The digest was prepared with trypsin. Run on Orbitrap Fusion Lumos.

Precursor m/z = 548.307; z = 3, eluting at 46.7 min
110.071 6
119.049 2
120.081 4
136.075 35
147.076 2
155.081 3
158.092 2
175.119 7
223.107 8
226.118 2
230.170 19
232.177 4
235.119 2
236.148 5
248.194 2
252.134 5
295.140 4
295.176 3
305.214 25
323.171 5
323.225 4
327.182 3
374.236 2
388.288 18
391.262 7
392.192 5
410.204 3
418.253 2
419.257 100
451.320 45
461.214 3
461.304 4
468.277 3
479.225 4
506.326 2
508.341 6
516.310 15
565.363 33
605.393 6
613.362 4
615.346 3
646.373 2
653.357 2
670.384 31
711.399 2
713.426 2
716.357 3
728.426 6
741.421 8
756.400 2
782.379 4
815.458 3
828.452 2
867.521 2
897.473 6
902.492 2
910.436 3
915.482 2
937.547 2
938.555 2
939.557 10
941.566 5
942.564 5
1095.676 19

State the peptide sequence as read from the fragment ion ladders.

Taking the precursor at m/z 548.307 with its charge of 3+, we get a neutral mass of 1641.899 Da.

y series, C-terminal end first, starting from the mass of water plus a proton (19.018):
y1 451.320: +432.302 = K(+304.21)
y2 565.363: +114.043 = N
y3 728.426: +163.063 = Y
y4 815.458: +87.032 = S
y5 902.492: +87.034 = S
Last y ion to whole peptide (MH+): 740.41 = a gap of unknown composition

b series (read from the N-terminus; start 1.007, a proton):
b1 419.257: +418.250 = N with the terminal +304.21
b2 516.310: +97.053 = P
b3 613.362: +97.052 = P
b4 670.384: +57.022 = G
b5 741.421: +71.037 = A
b6 828.452: +87.031 = S
b7 915.482: +87.030 = S
From: last b ion; to: whole peptide (MH+ - H2O); difference: 709.41 = a gap of unknown composition

Assigned peptide (+304.21)-NPPGASSYNK(+304.21), theoretical mass 1641.897 Da.

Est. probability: 0.99
Peak identities:
419.26  b1
451.32  y1
136.08  imm. Y
565.36  y2
670.38  b4
305.21  cleaved tag
516.31  b2
741.42  b5
391.26  a1
897.47  b7-H2O
728.43  y3
323.17  int PPGA
252.13  int PPG
613.36  b3
815.46  y4
155.08  int PG
410.20  int PPGAS
226.12  int PGA
713.43  a5
828.45  b6
653.36  b4-NH3
902.49  y5
711.40  y3-NH3
915.48  b7